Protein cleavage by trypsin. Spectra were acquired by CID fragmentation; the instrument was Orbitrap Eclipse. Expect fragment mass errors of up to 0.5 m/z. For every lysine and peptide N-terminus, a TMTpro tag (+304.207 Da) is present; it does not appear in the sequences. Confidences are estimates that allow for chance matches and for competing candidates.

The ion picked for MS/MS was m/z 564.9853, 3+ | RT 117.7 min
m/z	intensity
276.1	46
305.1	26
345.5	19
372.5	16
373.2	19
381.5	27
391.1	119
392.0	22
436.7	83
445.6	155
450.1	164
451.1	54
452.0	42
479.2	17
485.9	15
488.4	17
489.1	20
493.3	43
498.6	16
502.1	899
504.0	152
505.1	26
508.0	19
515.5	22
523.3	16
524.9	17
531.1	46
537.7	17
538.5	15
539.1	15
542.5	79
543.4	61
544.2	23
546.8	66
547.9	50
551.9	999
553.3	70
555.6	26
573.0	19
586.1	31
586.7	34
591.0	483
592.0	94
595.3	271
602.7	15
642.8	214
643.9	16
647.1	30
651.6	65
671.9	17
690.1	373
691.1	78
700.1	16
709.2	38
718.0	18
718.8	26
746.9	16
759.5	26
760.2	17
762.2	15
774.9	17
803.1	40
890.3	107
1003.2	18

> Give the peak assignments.
y2 = 276.1, y3 = 391.1, y4 = 504.0, y5 = 591.0, y6 = 690.1, b2 = 489.1, b4 = 647.1, b6 = 890.3, b6 2+ = 445.6, b7 2+ = 502.1, b8 2+ = 551.9, b9 2+ = 595.3, b11 2+ = 709.2, b6-H2O 2+ = 436.7, b10-H2O 2+ = 642.8, y3 13C = 392.0, y4 13C = 505.1, y5 13C = 592.0, y6 13C = 691.1

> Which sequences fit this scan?
ALGTDQLVSIDTR - 99%

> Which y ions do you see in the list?
y2, y3, y4, y5 and y6.

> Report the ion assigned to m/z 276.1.
Ion: y2. m/z: 276.1. Corresponds to the last 2 residues (TR), charge 1+.